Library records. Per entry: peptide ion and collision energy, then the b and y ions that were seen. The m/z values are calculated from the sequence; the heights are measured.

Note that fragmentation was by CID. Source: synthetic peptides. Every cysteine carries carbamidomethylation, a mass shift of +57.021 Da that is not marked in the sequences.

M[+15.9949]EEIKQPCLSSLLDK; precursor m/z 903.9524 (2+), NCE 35
* 872.418 100 = b7
* 1032.539 70 = y9
* 775.365 25 = b6
* 1160.598 17 = y10
* 406.128 14 = b3
* 1288.693 14 = y11
* 519.212 10 = b4
* 662.372 6 = y6
* 765.913 6 = y13 2+
* 1145.533 5 = b9
* 1401.777 5 = y12
* 644.850 4 = y11 2+
* 701.392 4 = y12 2+
* 830.435 4 = y14 2+
* 575.340 3 = y5
* 647.307 3 = b5
* 1545.765 3 = b13
* 1660.792 3 = b14
* 277.085 2 = b2
* 375.224 2 = y3
* 488.308 2 = y4
* 935.487 2 = y8
* 1232.565 2 = b10
* 1432.681 2 = b12
* 716.844 1 = b12 2+
* 773.386 1 = b13 2+

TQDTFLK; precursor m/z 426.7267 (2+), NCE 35
* 623.340 100 = y5
* 230.114 29 = b2
* 376.203 8 = y6 2+
* 508.313 8 = y4
* 345.140 5 = b3
* 706.341 5 = b6
* 147.113 4 = y1
* 751.398 4 = y6
* 260.197 2 = y2
* 407.265 2 = y3

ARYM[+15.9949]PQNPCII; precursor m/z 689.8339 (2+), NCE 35
* 624.287 100 = b10 2+
* 877.398 35 = b7
* 502.269 25 = y4
* 538.244 23 = b4
* 841.424 19 = y7
* 567.745 13 = b9 2+
* 616.312 11 = y5
* 763.356 8 = b6
* 1134.482 5 = b9
* 487.729 2 = b8 2+
* 245.186 1 = y2
* 1151.522 1 = y9

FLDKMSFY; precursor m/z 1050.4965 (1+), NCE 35
* 869.423 100 = b7
* 635.322 39 = b5
* 722.354 31 = b6
* 504.282 15 = b4
* 790.344 12 = y6
* 675.317 10 = y5
* 376.187 5 = b3

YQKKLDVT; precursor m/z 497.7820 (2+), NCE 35
* 438.253 100 = b7 2+
* 703.435 74 = y6
* 292.129 51 = b2
* 274.663 24 = b4 2+
* 776.430 23 = b6
* 575.340 17 = y5
* 447.245 14 = y4
* 388.719 12 = b6 2+
* 416.250 11 = y7 2+
* 661.403 11 = b5
* 875.499 10 = b7
* 219.134 7 = y2
* 420.224 5 = b3
* 548.319 4 = b4
* 831.493 2 = y7
* 331.205 1 = b5 2+
* 352.221 1 = y6 2+